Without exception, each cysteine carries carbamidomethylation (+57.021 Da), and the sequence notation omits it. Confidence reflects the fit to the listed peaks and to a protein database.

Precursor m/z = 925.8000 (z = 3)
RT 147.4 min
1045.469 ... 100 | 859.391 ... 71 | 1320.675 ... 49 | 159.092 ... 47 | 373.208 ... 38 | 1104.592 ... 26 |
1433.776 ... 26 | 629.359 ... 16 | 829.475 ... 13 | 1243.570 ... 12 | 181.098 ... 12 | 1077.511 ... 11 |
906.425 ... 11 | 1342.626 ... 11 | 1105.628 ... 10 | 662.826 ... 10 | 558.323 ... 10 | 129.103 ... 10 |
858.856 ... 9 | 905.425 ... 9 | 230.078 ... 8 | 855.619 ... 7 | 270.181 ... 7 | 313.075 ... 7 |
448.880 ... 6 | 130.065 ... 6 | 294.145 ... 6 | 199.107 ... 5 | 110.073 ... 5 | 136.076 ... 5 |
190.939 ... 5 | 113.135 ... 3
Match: RVGAGDTSDWPTVLSESSTTVAGKPEK
Assignment confidence: 0.90
Formula: C118H191N33O44; Precursor error: +2.1 ppm; Intensity explained: 75%; Bonds covered: 10 of 26; Precursor neutral mass: 2774.378 Da; Residues whose order the peaks leave open: R1-D9, P11-T12, S15-E16, S17-T19, T20-V21, G23-K24, P25-K27
Ion assignments: 129.103 -> y1-H2O, 159.092 -> W immonium, 181.098 -> internal PT-H2O, 199.107 -> internal PT, 373.208 -> y3, 558.323 -> y5, 629.359 -> y6, 662.826 -> b13-H2O 2+, 829.475 -> y8, 859.391 -> b9, 1045.469 -> b10, 1104.592 -> y11, 1243.570 -> b12, 1320.675 -> y13, 1342.626 -> b13

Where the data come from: Organism of origin: Homo sapiens. Sample conditions: strain: HEK293T; material: cells; method: Q Exactive, data-dependent MS/MS. For digestion, trypsin was used. Fragmented by HCD.